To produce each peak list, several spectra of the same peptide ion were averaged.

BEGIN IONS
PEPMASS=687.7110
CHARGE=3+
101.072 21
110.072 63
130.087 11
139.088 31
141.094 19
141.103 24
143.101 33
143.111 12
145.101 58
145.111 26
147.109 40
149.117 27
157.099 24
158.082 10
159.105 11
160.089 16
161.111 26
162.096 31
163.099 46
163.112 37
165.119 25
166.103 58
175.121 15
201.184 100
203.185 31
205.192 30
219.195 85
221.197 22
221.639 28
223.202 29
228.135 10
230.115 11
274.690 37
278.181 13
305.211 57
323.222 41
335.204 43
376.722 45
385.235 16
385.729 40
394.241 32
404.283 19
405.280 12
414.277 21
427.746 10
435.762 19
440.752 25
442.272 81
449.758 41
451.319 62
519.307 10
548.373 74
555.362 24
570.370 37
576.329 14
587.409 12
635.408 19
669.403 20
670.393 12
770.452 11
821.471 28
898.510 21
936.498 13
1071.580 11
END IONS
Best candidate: (itraq8)-HLNTQLNN(deam)GESPK(itraq8) (prob. 98%)
Mods: an iTRAQ 8-plex tag on the N-terminus, deamidation on N8 and an iTRAQ 8-plex tag on K13 | Chemical formula: C74[13C]14H145N25[15N]2O29 | Calculated monoisotopic mass: 2060.1112 Da | Bonds covered: 10 of 12 | From protein: ADP-L-glycero-D-manno-heptose-6-epimerase (hldD, P67910) | Residues: 187-199 | Residues the ladder does not order: L6-N7, G9-E10
Interpreted peaks: 451.319 (y1+), 548.373 (y2+), 274.690 (y2++), 635.408 (y3+), 821.471 (y5+), 936.498 (y6+), 442.272 (b1+), 221.639 (b1++), 555.362 (b2+), 278.181 (b2++), 669.403 (b3+), 335.204 (b3++), 770.452 (b4+), 385.729 (b4++), 898.510 (b5+), 449.758 (b5++), 376.722 (b4-H2O++), 440.752 (b5-H2O++), 414.277 (a1+), 101.072 (Q immonium), 110.072 (H immonium), 305.211 (cleaved tag)

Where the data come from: Source species: Escherichia coli. Fragmentation by HCD.